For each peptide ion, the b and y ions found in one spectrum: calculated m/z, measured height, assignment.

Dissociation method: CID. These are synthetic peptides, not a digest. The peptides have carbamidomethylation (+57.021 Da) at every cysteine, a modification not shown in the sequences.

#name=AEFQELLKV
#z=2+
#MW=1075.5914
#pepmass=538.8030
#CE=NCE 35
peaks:
959.5197 (19.0%) <b8>
876.5189 (27.0%) <y7>
831.4247 (100.0%) <b7>
729.4505 (8.0%) <y6>
718.3406 (15.0%) <b6>
605.2566 (9.0%) <b5>
601.3920 (7.0%) <y5>
503.2844 (2.0%) <y8(2+)>
480.2635 (67.0%) <b8(2+)>
476.2140 (7.0%) <b4>
472.3493 (5.0%) <y4>
438.7631 (17.0%) <y7(2+)>
359.2653 (7.0%) <y3>
348.1554 (4.0%) <b3>
246.1812 (28.0%) <y2>
201.0870 (11.0%) <b2>

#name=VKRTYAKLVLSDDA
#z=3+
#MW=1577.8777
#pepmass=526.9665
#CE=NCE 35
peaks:
745.4223 (100.0%) <b13(2+)>
740.4119 (1.0%) <y13(2+)>
732.3774 (1.0%) <y7>
719.4199 (2.0%) <b6>
687.9088 (30.0%) <b12(2+)>
676.3644 (2.0%) <y12(2+)>
648.3828 (1.0%) <b5>
630.3953 (19.0%) <b11(2+)>
586.8793 (21.0%) <b10(2+)>
530.3373 (2.0%) <b9(2+)>
485.3195 (2.0%) <b4>
480.8031 (5.0%) <b8(2+)>
430.7398 (3.0%) <y8(2+)>
424.2610 (2.0%) <b7(2+)>
407.1409 (4.0%) <y4>
324.6950 (1.0%) <b5(2+)>
320.1089 (2.0%) <y3>
205.0819 (6.0%) <y2>

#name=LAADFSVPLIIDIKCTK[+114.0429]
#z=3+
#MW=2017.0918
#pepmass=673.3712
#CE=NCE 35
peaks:
1314.7450 (6.0%) <y10>
1104.6082 (2.0%) <y8>
991.5241 (5.0%) <y7>
953.0112 (15.0%) <y16(2+)>
917.4926 (100.0%) <y15(2+)>
914.4982 (2.0%) <b9>
881.9741 (10.0%) <y14(2+)>
879.4789 (5.0%) <b16(2+)>
878.4400 (8.0%) <y6>
824.4606 (36.0%) <y13(2+)>
763.4131 (5.0%) <y5>
750.9263 (35.0%) <y12(2+)>
748.9398 (3.0%) <b14(2+)>
707.4103 (14.0%) <y11(2+)>
704.3614 (3.0%) <b7>
657.8762 (15.0%) <y10(2+)>
650.3290 (7.0%) <y4>
609.3497 (1.0%) <y9(2+)>
605.2930 (2.0%) <b6>
522.2341 (3.0%) <y3>
518.2609 (6.0%) <b5>
496.2657 (3.0%) <y7(2+)>
439.7237 (1.0%) <y6(2+)>
382.2102 (1.0%) <y5(2+)>
371.1925 (5.0%) <b4>
362.2034 (1.0%) <y2>
261.1557 (4.0%) <y1>
256.1656 (3.0%) <b3>

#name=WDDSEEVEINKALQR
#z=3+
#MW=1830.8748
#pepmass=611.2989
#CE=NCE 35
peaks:
842.5207 (7.0%) <y7>
823.4050 (27.0%) <y14(2+)>
765.8915 (100.0%) <y13(2+)>
729.4366 (2.0%) <y6>
708.8175 (27.0%) <b12(2+)>
664.8621 (23.0%) <y11(2+)>
633.2151 (1.0%) <b5>
615.3937 (1.0%) <y5>
600.3408 (73.0%) <y10(2+)>
535.8195 (30.0%) <y9(2+)>
487.2987 (11.0%) <y4>
486.2853 (20.0%) <y8(2+)>
421.7640 (9.0%) <y7(2+)>
417.1405 (2.0%) <b3>
416.2616 (4.0%) <y3>
365.2219 (5.0%) <y6(2+)>
308.2005 (1.0%) <y5(2+)>
303.1775 (2.0%) <y2>
302.1135 (4.0%) <b2>

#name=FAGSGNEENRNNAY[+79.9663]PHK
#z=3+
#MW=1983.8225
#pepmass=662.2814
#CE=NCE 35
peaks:
919.8657 (19.0%) <b16(2+)>
883.8657 (100.0%) <y15(2+)>
855.3550 (11.0%) <y14(2+)>
811.8390 (17.0%) <y13(2+)>
809.3342 (1.0%) <y6>
802.8099 (5.0%) <b14(2+)>
783.3282 (5.0%) <y12(2+)>
726.3068 (3.0%) <y11(2+)>
695.2913 (2.0%) <y5>
645.7766 (5.0%) <b12(2+)>
624.2542 (3.0%) <y4>
597.2642 (4.0%) <y9(2+)>
588.7551 (1.0%) <b11(2+)>
540.2427 (1.0%) <y8(2+)>
381.2245 (3.0%) <y3>
363.1663 (2.0%) <b4>
276.1343 (1.0%) <b3>
219.1128 (5.0%) <b2>
191.1159 (2.0%) <y3(2+)>

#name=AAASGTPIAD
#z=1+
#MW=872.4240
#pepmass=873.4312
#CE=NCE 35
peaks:
802.3941 (2.0%) <y9>
740.3937 (100.0%) <b9>
731.3570 (16.0%) <y8>
669.3566 (22.0%) <b8>
660.3199 (10.0%) <y7>
573.2878 (7.0%) <y6>
556.2725 (3.0%) <b7>
516.2664 (6.0%) <y5>
459.2198 (7.0%) <b6>
415.2187 (57.0%) <y4>

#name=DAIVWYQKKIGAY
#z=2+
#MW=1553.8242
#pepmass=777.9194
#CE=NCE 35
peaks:
1302.7205 (2.0%) <b11>
1255.6833 (26.0%) <y10>
1245.6990 (11.0%) <b10>
1156.6150 (87.0%) <y9>
1132.6150 (24.0%) <b9>
1004.5200 (9.0%) <b8>
970.5356 (100.0%) <y8>
876.4250 (9.0%) <b7>
807.4723 (23.0%) <y7>
748.3665 (16.0%) <b6>
720.4059 (34.0%) <y12(2+)>
687.3824 (12.0%) <b12(2+)>
684.8873 (20.0%) <y11(2+)>
679.4138 (41.0%) <y6>
651.8639 (6.0%) <b11(2+)>
628.3453 (82.0%) <y10(2+)>
623.3531 (35.0%) <b10(2+)>
585.3031 (23.0%) <b5>
578.8111 (45.0%) <y9(2+)>
566.8111 (6.0%) <b9(2+)>
551.3188 (38.0%) <y5>
502.7636 (2.0%) <b8(2+)>
485.7715 (11.0%) <y8(2+)>
423.2238 (9.0%) <y4>
404.2398 (1.0%) <y7(2+)>
399.2238 (27.0%) <b4>
310.1397 (4.0%) <y3>
300.1554 (50.0%) <b3>
253.1183 (2.0%) <y2>

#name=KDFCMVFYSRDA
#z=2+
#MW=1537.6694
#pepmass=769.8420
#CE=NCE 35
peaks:
1410.5817 (45.9%) <y11>
1334.6021 (2.4%) <b10>
1295.5547 (44.7%) <y10>
1178.5009 (4.7%) <b9>
1148.4863 (29.4%) <y9>
1091.4689 (22.4%) <b8>
988.4557 (44.7%) <y8>
928.4056 (22.4%) <b7>
857.4152 (51.8%) <y7>
781.3372 (16.5%) <b6>
758.3468 (77.6%) <y6>
725.3181 (100.0%) <b11(2+)>
705.7945 (5.9%) <y11(2+)>
682.2687 (11.8%) <b5>
667.8046 (24.7%) <b10(2+)>
648.2810 (4.7%) <y10(2+)>
611.2784 (45.9%) <y5>
574.7468 (2.4%) <y9(2+)>
551.2283 (5.9%) <b4>
494.7315 (2.4%) <y8(2+)>
448.2150 (23.5%) <y4>
391.1976 (10.6%) <b3>
361.1830 (4.7%) <y3>
244.1292 (5.9%) <b2>

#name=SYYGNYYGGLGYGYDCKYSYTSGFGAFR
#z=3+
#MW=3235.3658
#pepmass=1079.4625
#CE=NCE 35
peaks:
1693.6805 (3.0%) <b15>
1578.6536 (2.0%) <b14>
1543.6998 (2.0%) <y13>
1493.6425 (33.0%) <y26(2+)>
1458.1001 (2.0%) <b26(2+)>
1415.5902 (1.0%) <b13>
1412.1108 (55.0%) <y25(2+)>
1383.6692 (22.0%) <y12>
1358.5688 (6.0%) <b12>
1326.5786 (31.0%) <y23(2+)>
1292.0259 (2.0%) <b22(2+)>
1255.5742 (10.0%) <y11>
1248.5099 (3.0%) <b21(2+)>
1245.0470 (100.0%) <y22(2+)>
1197.9861 (2.0%) <b20(2+)>
1195.5055 (1.0%) <b11>
1163.5153 (87.0%) <y21(2+)>
1138.4840 (7.0%) <b10>
1135.0046 (27.0%) <y20(2+)>
1116.4543 (2.0%) <b19(2+)>
1106.4939 (14.0%) <y19(2+)>
1092.5109 (14.0%) <y10>
1049.9518 (72.0%) <y18(2+)>
1025.3999 (6.0%) <b9>
1021.4411 (14.0%) <y17(2+)>
1005.4789 (13.0%) <y9>
991.4067 (9.0%) <b17(2+)>
968.3785 (2.0%) <b8>
939.9094 (43.0%) <y16(2+)>
911.3570 (12.0%) <b7>
842.4155 (15.0%) <y8>
829.8670 (22.0%) <y14(2+)>
772.3536 (20.0%) <y13(2+)>
748.2937 (7.0%) <b6>
741.3679 (13.0%) <y7>
692.3383 (3.0%) <y12(2+)>
654.3358 (9.0%) <y6>
597.3143 (2.0%) <y5>
585.2303 (2.0%) <b5>
450.2459 (3.0%) <y4>
414.1660 (2.0%) <b3>

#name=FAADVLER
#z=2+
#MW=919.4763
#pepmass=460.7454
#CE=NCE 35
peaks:
773.4152 (16.0%) <y7>
746.3719 (3.0%) <b7>
702.3781 (100.0%) <y6>
631.3409 (38.0%) <y5>
617.3293 (5.0%) <b6>
516.3140 (22.0%) <y4>
504.2453 (16.0%) <b5>
417.2456 (33.0%) <y3>
405.1768 (11.0%) <b4>
387.2112 (3.0%) <y7(2+)>
351.6927 (2.0%) <y6(2+)>
304.1616 (11.0%) <y2>
290.1499 (13.0%) <b3>
219.1128 (58.0%) <b2>
175.1190 (3.0%) <y1>